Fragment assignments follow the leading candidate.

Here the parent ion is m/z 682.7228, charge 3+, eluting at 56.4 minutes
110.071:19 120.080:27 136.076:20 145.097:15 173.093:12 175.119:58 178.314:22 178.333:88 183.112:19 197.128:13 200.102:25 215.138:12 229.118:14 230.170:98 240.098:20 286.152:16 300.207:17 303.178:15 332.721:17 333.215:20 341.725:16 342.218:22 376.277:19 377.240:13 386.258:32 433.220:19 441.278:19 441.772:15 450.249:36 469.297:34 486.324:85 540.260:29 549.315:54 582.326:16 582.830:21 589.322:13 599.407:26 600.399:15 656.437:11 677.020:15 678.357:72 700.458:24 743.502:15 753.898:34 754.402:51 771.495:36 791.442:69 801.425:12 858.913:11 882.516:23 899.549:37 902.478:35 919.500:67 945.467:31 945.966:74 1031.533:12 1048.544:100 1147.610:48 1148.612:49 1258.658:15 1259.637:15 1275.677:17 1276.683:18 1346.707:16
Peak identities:
175.119 y1
303.178 y2
450.249 y3
549.315 y4
678.357 y5
791.442 y6
919.500 y7
1048.544 y8
1147.610 y9
1275.677 y10
1346.707 y11
486.324 b2
599.407 b3
300.207 b3++
700.458 b4
771.495 b5
899.549 b6
286.152 y2-NH3
433.220 y3-NH3
902.478 y7-NH3
469.297 b2-NH3
341.725 b4-H2O++
342.218 b4-NH3++
882.516 b6-NH3
441.278 b6-H2O++
743.502 a5
145.097 TA-CO internal
173.093 TA internal
197.128 LT-H2O internal
200.102 AQ internal
215.138 LT internal
229.118 VE internal
120.080 F immonium
230.170 intact tag
1148.612 y9 iso1
1276.683 y10 iso1
Putative peptide: QK(tmt)LTAQVEQLEVFQR (confidence 98%)
PTMs: a TMT 6/10/11-plex tag on K2 | Mass error: -0.3 ppm | Explained intensity: 65% | Protein match: Nuclear mitotic apparatus protein 1 (NUMA1, Q14980) | Location: 1531-1545 | Protein's organism: Homo sapiens

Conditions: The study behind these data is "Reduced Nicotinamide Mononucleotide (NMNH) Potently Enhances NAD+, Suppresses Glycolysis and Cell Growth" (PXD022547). In terms of species, the sample is from Homo sapiens. The enzyme used for digestion was trypsin. Peptides were fragmented with HCD and the spectra were recorded on Orbitrap Fusion Lumos.